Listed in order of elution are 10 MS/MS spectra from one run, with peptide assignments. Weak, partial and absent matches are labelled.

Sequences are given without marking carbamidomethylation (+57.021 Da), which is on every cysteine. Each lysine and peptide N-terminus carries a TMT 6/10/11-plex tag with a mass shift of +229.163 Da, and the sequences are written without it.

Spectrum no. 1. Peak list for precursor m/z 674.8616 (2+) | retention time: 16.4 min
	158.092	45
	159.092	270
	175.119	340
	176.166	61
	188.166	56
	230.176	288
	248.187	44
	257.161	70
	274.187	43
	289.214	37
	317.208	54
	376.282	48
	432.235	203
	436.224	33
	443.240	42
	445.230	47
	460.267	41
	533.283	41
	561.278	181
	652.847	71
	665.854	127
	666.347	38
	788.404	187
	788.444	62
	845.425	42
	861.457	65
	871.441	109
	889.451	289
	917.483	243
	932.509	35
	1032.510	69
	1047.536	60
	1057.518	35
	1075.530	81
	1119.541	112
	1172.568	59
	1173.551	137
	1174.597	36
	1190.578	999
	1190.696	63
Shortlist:
1) SDELNTWVR - firm
Modified residues: only the fixed ones; Monoisotopic mass: 1347.6986 Da; Mass error: +7.5 ppm
Matched peaks: 158.092 -> y1-NH3; 159.092 -> immonium W; 175.119 -> y1; 257.161 -> y2-NH3; 274.187 -> y2; 317.208 -> b1; 432.235 -> b2; 443.240 -> y3-NH3; 460.267 -> y3; 533.283 -> a3; 561.278 -> b3; 665.854 -> prec-H2O++; 666.347 -> prec-NH3++; 788.404 -> b5; 788.444 -> y6; 861.457 -> a6; 871.441 -> b6-H2O; 889.451 -> b6; 917.483 -> y7; 1032.510 -> y8; 1047.536 -> a7; 1057.518 -> b7-H2O; 1075.530 -> b7; 1174.597 -> b8

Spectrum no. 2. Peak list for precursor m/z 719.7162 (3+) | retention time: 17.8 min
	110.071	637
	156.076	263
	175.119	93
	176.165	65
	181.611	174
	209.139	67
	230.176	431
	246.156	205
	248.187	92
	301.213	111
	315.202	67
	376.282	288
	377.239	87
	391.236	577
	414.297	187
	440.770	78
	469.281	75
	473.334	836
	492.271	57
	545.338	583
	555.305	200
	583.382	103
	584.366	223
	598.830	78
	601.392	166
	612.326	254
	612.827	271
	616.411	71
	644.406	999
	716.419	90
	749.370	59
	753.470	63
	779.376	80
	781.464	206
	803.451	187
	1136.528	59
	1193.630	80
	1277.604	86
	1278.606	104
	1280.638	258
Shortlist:
1) ALMVHVGGDNMSDQPK - firm
Modified residues: only the fixed ones; Monoisotopic mass: 2156.1124 Da; Mass error: +6.7 ppm
Matched peaks: 110.071 -> immonium H; 301.213 -> b1; 376.282 -> y1; 391.236 -> b5++; 414.297 -> b2; 440.770 -> b6++; 469.281 -> b7++; 473.334 -> y2; 545.338 -> b3; 555.305 -> b9++; 583.382 -> y3-H2O; 584.366 -> y3-NH3; 601.392 -> y3; 612.326 -> b10++; 612.827 -> b10++ 13C; 616.411 -> a4; 644.406 -> b4; 716.419 -> y4; 753.470 -> a5; 781.464 -> b5; 803.451 -> y5; 1277.604 -> y10; 1278.606 -> y10 13C

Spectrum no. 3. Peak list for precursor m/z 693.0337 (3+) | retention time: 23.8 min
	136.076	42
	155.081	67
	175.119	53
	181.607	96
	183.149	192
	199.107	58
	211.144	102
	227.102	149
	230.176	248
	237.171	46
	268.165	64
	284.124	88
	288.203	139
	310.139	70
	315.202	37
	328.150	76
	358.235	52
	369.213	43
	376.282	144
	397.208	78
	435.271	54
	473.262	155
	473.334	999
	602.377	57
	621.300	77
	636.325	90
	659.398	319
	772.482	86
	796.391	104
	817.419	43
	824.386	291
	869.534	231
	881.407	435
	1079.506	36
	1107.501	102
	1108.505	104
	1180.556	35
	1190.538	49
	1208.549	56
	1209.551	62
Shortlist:
1) QDYGMGPETPLGEPK - firm
Modified residues: only the fixed ones; Monoisotopic mass: 2076.0603 Da; Mass error: +9.1 ppm
Matched peaks: 136.076 -> immonium Y; 155.081 -> internal GP; 183.149 -> internal PL-CO; 199.107 -> internal TP; 211.144 -> internal PL; 227.102 -> internal PE; 237.171 -> y2++; 268.165 -> internal PLG; 358.235 -> b1; 376.282 -> y1; 435.271 -> y6++; 473.262 -> b2; 473.334 -> y2; 602.377 -> y3; 636.325 -> b3; 659.398 -> y4; 772.482 -> y5; 796.391 -> a5; 824.386 -> b5; 869.534 -> y6; 881.407 -> b6; 1079.506 -> a8; 1107.501 -> b8; 1108.505 -> b8 13C; 1180.556 -> a9; 1190.538 -> b9-H2O; 1208.549 -> b9; 1209.551 -> b9 13C

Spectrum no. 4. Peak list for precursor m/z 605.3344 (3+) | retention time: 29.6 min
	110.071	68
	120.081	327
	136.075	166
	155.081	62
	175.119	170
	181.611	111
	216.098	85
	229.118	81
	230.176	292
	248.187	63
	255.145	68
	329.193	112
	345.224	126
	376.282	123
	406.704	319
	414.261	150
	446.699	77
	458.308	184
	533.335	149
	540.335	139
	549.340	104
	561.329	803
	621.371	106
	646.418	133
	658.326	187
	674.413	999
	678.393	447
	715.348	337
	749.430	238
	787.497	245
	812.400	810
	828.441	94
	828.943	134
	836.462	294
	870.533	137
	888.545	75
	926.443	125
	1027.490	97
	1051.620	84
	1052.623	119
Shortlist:
1) PSFLITNPGSNQGPR - firm
Modified residues: only the fixed ones; Monoisotopic mass: 1812.9685 Da; Mass error: +7.1 ppm
Matched peaks: 120.081 -> immonium F; 155.081 -> internal PG; 175.119 -> y1; 216.098 -> internal TN; 255.145 -> y2-NH3; 329.193 -> y3; 406.704 -> y8++; 658.326 -> y6; 674.413 -> b4; 715.348 -> y7; 787.497 -> b5; 812.400 -> y8; 870.533 -> b6-H2O; 888.545 -> b6; 926.443 -> y9; 1027.490 -> y10

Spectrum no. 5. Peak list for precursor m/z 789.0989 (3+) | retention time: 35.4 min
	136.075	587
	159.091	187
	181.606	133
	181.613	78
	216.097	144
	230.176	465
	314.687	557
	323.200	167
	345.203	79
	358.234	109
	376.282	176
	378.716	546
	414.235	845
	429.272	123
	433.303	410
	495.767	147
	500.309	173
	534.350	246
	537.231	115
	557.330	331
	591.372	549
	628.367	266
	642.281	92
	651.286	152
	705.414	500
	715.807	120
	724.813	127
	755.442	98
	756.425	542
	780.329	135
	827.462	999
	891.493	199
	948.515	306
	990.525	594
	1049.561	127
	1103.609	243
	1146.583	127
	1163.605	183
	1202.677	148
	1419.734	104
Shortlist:
1) QAAGAQAYLVNTGWNGTGK - firm
Modified residues: only the fixed ones; Monoisotopic mass: 2364.2592 Da; Mass error: +6.6 ppm
Matched peaks: 136.075 -> immonium Y; 159.091 -> immonium W; 216.097 -> internal NT; 358.234 -> b1; 376.282 -> y1; 429.272 -> b2; 433.303 -> y2; 500.309 -> b3; 534.350 -> y3; 557.330 -> b4; 591.372 -> y4; 628.367 -> b5; 705.414 -> y5; 756.425 -> b6; 827.462 -> b7; 891.493 -> y6; 948.515 -> y7; 990.525 -> b8; 1049.561 -> y8; 1103.609 -> b9; 1146.583 -> y9-NH3; 1163.605 -> y9; 1202.677 -> b10

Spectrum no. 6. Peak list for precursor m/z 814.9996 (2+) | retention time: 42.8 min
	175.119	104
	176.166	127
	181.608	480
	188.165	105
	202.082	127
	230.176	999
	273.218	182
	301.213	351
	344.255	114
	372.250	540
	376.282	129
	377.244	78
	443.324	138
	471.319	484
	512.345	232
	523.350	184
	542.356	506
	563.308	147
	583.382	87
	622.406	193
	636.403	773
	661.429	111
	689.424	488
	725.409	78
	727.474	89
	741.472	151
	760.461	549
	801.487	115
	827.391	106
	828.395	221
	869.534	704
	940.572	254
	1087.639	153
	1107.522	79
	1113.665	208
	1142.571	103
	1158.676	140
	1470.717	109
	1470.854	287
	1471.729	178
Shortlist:
1) AAVAFAPGKPLE - firm
Modified residues: only the fixed ones; Monoisotopic mass: 1627.9703 Da; Mass error: +8.8 ppm
Matched peaks: 273.218 -> a1; 301.213 -> b1; 344.255 -> a2; 372.250 -> b2; 443.324 -> a3; 471.319 -> b3; 512.345 -> internal PGK; 542.356 -> b4; 583.382 -> internal APGK; 636.403 -> b9++; 661.429 -> a5; 689.424 -> b5; 741.472 -> b11++; 760.461 -> b6; 869.534 -> y6; 940.572 -> y7; 1087.639 -> y8; 1158.676 -> y9

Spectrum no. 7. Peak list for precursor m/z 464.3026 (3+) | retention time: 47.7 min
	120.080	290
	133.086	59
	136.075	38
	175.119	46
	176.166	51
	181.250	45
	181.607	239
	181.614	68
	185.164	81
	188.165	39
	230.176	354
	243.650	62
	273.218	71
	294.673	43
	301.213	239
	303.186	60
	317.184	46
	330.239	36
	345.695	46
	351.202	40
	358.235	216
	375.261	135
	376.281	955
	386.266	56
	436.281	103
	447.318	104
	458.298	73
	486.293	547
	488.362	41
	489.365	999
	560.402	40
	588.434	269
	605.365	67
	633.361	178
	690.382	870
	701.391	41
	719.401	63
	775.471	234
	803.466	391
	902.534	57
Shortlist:
1) QQFGLVLK - firm
Modified residues: only the fixed ones; Monoisotopic mass: 1389.8750 Da; Mass error: +7.9 ppm
Matched peaks: 120.080 -> immonium F; 330.239 -> a1; 358.235 -> b1; 376.281 -> y1; 458.298 -> prec-H2O+++; 486.293 -> b2; 489.365 -> y2; 588.434 -> y3; 605.365 -> a3; 633.361 -> b3; 690.382 -> b4; 775.471 -> a5; 803.466 -> b5; 902.534 -> b6

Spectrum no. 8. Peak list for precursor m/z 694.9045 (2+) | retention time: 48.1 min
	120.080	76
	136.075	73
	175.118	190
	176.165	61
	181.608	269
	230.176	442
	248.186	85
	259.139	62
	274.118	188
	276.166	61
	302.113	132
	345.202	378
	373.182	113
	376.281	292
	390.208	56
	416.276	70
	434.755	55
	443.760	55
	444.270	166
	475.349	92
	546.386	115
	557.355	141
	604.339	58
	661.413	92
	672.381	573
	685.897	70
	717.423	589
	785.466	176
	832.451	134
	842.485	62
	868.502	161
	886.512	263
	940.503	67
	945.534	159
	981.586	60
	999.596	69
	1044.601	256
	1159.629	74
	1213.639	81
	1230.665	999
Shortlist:
1) DVLDLTINTR - firm
Modified residues: only the fixed ones; Monoisotopic mass: 1387.7874 Da; Mass error: +5.1 ppm
Matched peaks: 175.118 -> y1; 259.139 -> y2-NH3; 276.166 -> y2; 345.202 -> b1; 373.182 -> y3-NH3; 390.208 -> y3; 416.276 -> a2; 444.270 -> b2; 557.355 -> b3; 604.339 -> y5; 672.381 -> b4; 685.897 -> prec-H2O++; 717.423 -> y6; 785.466 -> b5; 832.451 -> y7; 868.502 -> b6-H2O; 886.512 -> b6; 945.534 -> y8; 981.586 -> b7-H2O; 999.596 -> b7; 1044.601 -> y9

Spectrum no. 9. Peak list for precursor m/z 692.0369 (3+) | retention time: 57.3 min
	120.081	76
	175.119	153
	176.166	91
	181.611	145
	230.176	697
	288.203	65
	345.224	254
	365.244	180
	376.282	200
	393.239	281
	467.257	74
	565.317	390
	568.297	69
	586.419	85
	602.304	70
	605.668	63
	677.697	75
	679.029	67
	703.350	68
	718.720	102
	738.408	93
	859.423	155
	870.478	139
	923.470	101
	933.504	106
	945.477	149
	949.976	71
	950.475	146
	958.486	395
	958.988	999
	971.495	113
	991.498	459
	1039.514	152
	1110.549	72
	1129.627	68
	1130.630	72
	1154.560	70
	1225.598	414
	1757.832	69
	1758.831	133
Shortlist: none found

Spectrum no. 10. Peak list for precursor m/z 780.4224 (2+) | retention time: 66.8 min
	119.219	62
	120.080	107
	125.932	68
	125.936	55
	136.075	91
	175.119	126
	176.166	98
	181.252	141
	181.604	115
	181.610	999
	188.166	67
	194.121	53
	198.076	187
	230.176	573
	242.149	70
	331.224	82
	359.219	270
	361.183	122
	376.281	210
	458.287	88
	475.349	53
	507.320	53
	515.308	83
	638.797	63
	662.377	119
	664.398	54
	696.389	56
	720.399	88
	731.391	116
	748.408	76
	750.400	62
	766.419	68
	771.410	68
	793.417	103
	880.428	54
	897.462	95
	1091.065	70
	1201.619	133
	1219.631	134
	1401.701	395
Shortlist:
1) EVGFMAGMMK picked at isotope +1 - firm
Modified residues: only the fixed ones; Monoisotopic mass: 1557.8123 Da
Matched peaks: 120.080 -> immonium F; 331.224 -> a1; 359.219 -> b1; 376.281 -> y1; 458.287 -> b2; 507.320 -> y2; 515.308 -> b3; 662.377 -> b4; 766.419 -> y5; 771.410 -> prec-NH3++; 793.417 -> b5; 880.428 -> y6-NH3; 897.462 -> y6

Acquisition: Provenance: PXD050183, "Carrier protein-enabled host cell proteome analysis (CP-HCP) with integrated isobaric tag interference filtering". The specimen is from Escherichia coli. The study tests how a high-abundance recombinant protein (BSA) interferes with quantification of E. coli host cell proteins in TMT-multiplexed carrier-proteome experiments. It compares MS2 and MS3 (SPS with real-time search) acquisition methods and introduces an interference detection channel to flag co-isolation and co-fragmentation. Conditions of this sample: strain: DH5-alpha; material: cell lysate digest; medium: LB broth. enzyme=trypsin. Mass spectrometer Orbitrap Fusion, fragmentation HCD.